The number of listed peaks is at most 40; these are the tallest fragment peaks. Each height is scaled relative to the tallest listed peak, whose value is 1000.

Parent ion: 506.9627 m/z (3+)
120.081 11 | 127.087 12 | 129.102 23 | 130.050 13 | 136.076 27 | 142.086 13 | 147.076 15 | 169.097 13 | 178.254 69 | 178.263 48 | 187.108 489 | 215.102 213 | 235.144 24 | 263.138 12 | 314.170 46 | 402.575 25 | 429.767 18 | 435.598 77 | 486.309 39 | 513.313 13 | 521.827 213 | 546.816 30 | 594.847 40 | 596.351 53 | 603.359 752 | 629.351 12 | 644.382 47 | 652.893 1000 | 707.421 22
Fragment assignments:
429.767 y7^2
486.309 y8^2
521.827 y9^2
603.359 y10^2
402.575 y10^3
652.893 y11^2
435.598 y11^3
215.102 b2
314.170 b3
513.313 y9-NH3^2
594.847 y10-NH3^2
644.382 y11-NH3^2
187.108 a2
235.144 int(VY-CO)
263.138 int(VY)
136.076 immonium Y
Likeliest peptide: DVVYALKRQGRTL
Match confidence: highly likely
Alternative assignments: none close
PTMs: none
Calculated monoisotopic mass: 1517.8678 Da
Bonds covered: 5 of 12
Measured neutral mass: 1517.866 Da
Residues the ladder does not order: D1-V2, K7-L13

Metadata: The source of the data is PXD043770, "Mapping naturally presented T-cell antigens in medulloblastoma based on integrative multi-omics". Sampled organism(s): Homo sapiens. Recorded for this sample: material: brain tumor tissue; clinical group: medulloblastoma; extract: HLA class II immunoprecipitation (Tü39 and L243). Peptides analyzed as is, no protease digest. Fragmentation by HCD; spectra measured on Orbitrap Fusion Lumos.